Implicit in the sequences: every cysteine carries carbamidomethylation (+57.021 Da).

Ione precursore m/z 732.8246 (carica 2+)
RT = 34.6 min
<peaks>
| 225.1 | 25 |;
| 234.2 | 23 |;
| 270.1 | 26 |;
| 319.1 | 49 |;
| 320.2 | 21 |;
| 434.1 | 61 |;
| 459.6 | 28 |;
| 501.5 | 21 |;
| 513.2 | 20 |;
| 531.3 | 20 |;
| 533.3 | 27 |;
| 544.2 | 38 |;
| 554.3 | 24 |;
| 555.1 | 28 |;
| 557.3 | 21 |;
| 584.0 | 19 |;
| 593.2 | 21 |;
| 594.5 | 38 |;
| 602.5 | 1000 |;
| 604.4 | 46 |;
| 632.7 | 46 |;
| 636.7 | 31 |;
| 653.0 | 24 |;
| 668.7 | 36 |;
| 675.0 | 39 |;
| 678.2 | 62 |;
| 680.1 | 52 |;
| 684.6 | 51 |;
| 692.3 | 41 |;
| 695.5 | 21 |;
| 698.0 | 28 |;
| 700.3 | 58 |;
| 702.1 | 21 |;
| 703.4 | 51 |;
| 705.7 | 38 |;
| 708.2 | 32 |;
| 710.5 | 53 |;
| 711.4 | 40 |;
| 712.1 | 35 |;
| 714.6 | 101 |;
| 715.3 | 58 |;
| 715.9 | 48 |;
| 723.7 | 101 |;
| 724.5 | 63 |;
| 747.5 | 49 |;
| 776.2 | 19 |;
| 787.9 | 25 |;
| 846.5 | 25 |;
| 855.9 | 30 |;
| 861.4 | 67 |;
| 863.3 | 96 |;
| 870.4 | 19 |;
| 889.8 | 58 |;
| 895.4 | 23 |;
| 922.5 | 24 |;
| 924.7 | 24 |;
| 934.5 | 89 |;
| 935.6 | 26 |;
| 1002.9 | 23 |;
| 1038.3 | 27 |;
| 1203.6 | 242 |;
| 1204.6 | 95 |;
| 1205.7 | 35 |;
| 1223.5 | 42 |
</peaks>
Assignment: CTPGDACVAVDSGR
Certainty: 0.99
Close rivals: none close
Chemical formula: C56H93N19O23S2
Precursor mass error: +14.6 ppm
Intensity explained: 55%
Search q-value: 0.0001
Fragment assignments: 234.2 -> a2; 319.1 -> y3; 434.1 -> y4; 513.2 -> b5-H2O; 531.3 -> b5; 533.3 -> y5; 602.5 -> y12(2+); 604.4 -> y6; 703.4 -> y7; 723.7 -> parent-H2O(2+); 846.5 -> y8-NH3; 861.4 -> b8; 863.3 -> y8; 934.5 -> y9; 935.6 -> y9 iso1; 1203.6 -> y12; 1204.6 -> y12 iso1

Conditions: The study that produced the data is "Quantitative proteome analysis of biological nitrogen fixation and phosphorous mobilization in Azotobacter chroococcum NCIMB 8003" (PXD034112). Cells washed in phosphate buffer, sonicated, proteins precipitated with 2D Clean-Up kit, resuspended in urea buffer; label-free LC-MS/MS on Orbitrap Fusion. Recorded for this sample: organism: Azotobacter chroococcum; strain: NCIMB 8003; material: cells. The sample was digested using trypsin. Instrument: Orbitrap Fusion, CID. The fragment scans are low resolution (about ±0.5 m/z).